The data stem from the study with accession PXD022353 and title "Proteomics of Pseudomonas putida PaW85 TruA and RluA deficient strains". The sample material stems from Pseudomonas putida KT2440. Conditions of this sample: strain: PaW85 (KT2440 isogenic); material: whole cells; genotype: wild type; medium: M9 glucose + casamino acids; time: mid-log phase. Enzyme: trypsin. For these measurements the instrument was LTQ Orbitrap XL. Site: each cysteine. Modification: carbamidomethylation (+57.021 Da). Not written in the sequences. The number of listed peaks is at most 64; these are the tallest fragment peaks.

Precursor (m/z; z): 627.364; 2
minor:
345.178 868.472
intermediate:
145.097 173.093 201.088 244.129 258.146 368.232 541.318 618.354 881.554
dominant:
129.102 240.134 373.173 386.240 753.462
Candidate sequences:
  TAAEKPAAKPAAK (strong)
PTMs: none | Calculated monoisotopic mass: 1252.7139 Da | Share of listed intensity explained: 97% | Backbone bonds with an ion: 5 of 12 | From protein: Polyhydroxyalkanoate granule-associated protein GA2 (PP_5007, Q88D21) | Protein positions: 187-199 | Taxon: Pseudomonas putida
Annotated peaks:
753.462	y8
129.102	y1-H2O
240.134	internal-PAA
373.173	b4
386.240	y4
173.093	b2
244.129	b3
201.088	internal-AE
881.554	y9
145.097	a2
541.318	y11++
258.146	internal-EK
618.354	prec-H2O++
868.472	b9
345.178	a4